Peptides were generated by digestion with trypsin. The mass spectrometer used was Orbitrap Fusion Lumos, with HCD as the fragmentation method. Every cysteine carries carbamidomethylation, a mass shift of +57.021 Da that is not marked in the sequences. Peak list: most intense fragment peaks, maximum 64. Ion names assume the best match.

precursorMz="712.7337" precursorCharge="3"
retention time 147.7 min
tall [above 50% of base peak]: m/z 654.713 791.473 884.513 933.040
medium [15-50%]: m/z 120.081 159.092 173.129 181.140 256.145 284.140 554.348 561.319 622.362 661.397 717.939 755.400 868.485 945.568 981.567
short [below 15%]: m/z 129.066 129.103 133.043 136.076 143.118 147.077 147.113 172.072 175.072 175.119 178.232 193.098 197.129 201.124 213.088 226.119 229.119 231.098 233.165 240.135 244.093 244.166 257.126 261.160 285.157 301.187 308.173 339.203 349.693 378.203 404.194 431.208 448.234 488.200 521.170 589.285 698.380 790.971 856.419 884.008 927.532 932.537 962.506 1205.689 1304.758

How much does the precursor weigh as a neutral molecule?
In daltons, 2135.179, from (m/z − 1.00728) × 3.

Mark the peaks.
[(181.140, "y1 +R(+6)"), (945.568, "y7"), (554.348, "y8++ +R(+6)"), (661.397, "y10++ +VD"), (717.939, "y11++ +I"), (791.473, "y12++ +F"), (884.513, "y13++ +W"), (933.040, "y14++ +P"), (622.362, "y14+++"), (981.567, "y15++ +P"), (654.713, "y15+++"), (175.072, "b2 +SS"), (1205.689, "y9-NH3"), (1304.758, "y10-NH3"), (147.077, "a2"), (233.165, "int. FI-CO"), (256.145, "int. PW-CO"), (261.160, "int. FI"), (284.140, "int. PW"), (431.208, "int. PWF"), (120.081, "imm F"), (159.092, "imm W")]

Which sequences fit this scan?
SSPPWFIVDR(+6)PFLFFIR(+6) (prob. 0.99)